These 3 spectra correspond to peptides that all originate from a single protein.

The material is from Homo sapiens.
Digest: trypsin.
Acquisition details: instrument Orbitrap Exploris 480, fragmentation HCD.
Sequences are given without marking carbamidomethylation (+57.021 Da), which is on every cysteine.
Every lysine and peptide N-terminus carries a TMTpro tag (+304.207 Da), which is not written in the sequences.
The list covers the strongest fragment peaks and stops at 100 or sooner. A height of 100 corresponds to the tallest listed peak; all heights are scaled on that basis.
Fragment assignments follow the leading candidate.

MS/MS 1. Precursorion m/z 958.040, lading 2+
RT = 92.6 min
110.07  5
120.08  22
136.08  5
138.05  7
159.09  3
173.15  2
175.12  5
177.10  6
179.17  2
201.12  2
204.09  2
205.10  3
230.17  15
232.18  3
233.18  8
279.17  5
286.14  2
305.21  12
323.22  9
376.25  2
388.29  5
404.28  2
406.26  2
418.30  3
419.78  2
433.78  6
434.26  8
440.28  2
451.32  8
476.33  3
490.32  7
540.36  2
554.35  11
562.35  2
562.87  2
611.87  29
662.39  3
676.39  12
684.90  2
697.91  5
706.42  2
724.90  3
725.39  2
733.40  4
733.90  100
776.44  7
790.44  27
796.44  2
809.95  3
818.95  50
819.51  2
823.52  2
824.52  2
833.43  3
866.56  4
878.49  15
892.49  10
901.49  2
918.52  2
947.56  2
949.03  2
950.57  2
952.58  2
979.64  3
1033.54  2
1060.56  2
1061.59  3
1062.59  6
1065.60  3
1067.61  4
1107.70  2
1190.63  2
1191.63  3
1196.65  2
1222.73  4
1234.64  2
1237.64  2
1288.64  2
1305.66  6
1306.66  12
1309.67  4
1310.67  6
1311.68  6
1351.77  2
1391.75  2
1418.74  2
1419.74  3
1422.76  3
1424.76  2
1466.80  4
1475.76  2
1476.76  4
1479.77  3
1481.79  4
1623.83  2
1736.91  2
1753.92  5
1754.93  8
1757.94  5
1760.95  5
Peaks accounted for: imm F = 120.08, internal GF-CO = 177.10, internal GF = 205.10, y2 = 279.17, internal DLG = 286.14, tag ion = 305.21, a1 = 406.26, b1 = 434.26, b5 2+ = 611.87, b6 2+ = 676.39, b7-H2O 2+ = 724.90, b7-NH3 2+ = 725.39, b7 2+ = 733.90, b8 2+ = 790.44, b9-H2O 2+ = 809.95, b9 2+ = 818.95, b2 = 866.56, b10 2+ = 892.49, parent-H2O 2+ = 949.03, b3 = 979.64, b4 = 1107.70, b5 = 1222.73, b6 = 1351.77, b7 = 1466.80
Best match: EKLQDEDLGFL (99%)

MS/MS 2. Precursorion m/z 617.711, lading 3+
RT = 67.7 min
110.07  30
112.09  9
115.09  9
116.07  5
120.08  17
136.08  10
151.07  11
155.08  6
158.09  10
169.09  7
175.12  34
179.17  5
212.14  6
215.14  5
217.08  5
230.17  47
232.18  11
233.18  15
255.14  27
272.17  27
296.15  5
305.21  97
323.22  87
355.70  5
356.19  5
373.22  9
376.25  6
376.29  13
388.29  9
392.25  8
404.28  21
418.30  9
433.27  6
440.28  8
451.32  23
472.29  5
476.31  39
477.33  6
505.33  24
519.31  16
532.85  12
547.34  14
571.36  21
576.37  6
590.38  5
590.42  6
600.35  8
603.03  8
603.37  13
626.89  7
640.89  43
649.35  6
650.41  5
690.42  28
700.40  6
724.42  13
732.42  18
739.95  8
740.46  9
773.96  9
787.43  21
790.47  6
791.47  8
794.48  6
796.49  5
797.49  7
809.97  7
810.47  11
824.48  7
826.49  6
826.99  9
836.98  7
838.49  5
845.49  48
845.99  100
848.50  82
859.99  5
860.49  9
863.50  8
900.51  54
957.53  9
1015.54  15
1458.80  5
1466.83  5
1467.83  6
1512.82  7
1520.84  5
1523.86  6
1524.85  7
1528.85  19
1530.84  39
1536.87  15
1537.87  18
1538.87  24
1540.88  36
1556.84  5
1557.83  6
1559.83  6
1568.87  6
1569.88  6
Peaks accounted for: imm R-NH3 = 112.09, y1-NH3 = 158.09, y1 = 175.12, y2-NH3 = 255.14, y2 = 272.17, tag ion = 305.21, y3-NH3 = 356.19, y3 = 373.22, a1 = 376.29, b1 = 404.28, y4 = 472.29, b3 2+ = 476.31, b4 2+ = 532.85, y5 = 571.36, b5 2+ = 576.37, b6 2+ = 640.89, b7 2+ = 690.42, y6 = 700.40, y10 2+ = 724.42, b8 2+ = 739.95, b8 2+ isotope = 740.46, y7 = 787.43, b9 2+ = 790.47, y8 = 900.51, y9 = 1015.54
Best match: VKDISEVVTPR (99%)

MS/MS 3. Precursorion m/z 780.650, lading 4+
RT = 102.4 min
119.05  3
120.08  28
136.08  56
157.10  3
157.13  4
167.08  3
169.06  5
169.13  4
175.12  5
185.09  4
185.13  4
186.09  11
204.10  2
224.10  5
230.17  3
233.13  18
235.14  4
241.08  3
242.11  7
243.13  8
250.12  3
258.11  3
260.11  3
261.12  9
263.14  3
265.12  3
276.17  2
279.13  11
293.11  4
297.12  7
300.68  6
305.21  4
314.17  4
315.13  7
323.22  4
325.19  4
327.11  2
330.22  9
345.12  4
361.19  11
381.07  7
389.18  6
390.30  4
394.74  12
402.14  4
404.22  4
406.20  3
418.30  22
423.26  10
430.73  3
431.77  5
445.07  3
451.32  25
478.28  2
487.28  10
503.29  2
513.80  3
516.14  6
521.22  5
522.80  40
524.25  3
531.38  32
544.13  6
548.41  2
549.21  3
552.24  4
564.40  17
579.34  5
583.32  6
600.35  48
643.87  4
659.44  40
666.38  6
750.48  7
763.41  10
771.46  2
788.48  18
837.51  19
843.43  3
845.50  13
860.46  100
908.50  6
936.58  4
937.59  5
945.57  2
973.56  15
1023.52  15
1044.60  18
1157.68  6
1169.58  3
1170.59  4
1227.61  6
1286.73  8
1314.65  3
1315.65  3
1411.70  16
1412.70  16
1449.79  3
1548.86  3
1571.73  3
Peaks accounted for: imm F = 120.08, imm Y = 136.08, internal PS-CO = 157.10, internal AL-CO = 157.13, internal PS-H2O = 167.08, y1 = 175.12, internal PS = 185.09, internal AL = 185.13, internal GQ = 186.09, internal PSG-H2O = 224.10, internal YP-CO = 233.13, internal YV-CO = 235.14, internal PSG = 242.11, internal LE = 243.13, internal QE = 258.11, internal VC = 260.11, internal YP = 261.12, internal YV = 263.14, internal EY-CO = 265.12, y2 = 276.17, internal EY = 293.11, internal QEG-H2O = 297.12, y5 2+ = 300.68, tag ion = 305.21, internal ALE = 314.17, internal QEG = 315.13, internal PVQ = 325.19, internal CPS-H2O = 327.11, internal CPS = 345.12, internal PSGF = 389.18, a1 = 390.30, internal CPSG = 402.14, y3 = 404.22, internal LEY = 406.20, b1 = 418.30, y7 2+ = 430.73, y4 = 503.29, b2 = 531.38, internal PSGFY = 552.24, y5-NH3 = 583.32, y5 = 600.35, b3 = 659.44, y6 = 763.41, b4-NH3 = 771.46, b4 = 788.48, y7-NH3 = 843.43, b5 = 845.50, y7 = 860.46, a6 = 945.57, b6 = 973.56, y8 = 1023.52, b7 = 1044.60, b8 = 1157.68, y9 = 1170.59, y10 = 1227.61, b9 = 1286.73, y11 = 1314.65, y11 isotope = 1315.65, y12 = 1411.70, y12 isotope = 1412.70, b10 = 1449.79, b11 = 1548.86, y13 = 1571.73
Best match: LLQEGQALEYVCPSGFYPYPVQTR (99%)

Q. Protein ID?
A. Complement factor B (CFB, P00751).

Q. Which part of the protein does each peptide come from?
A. LLQEGQALEYVCPSGFYPYPVQTR (51-74), VKDISEVVTPR (669-679), EKLQDEDLGFL (754-764).

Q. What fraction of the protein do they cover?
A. The protein has 764 residues and they cover 46 of them (6%).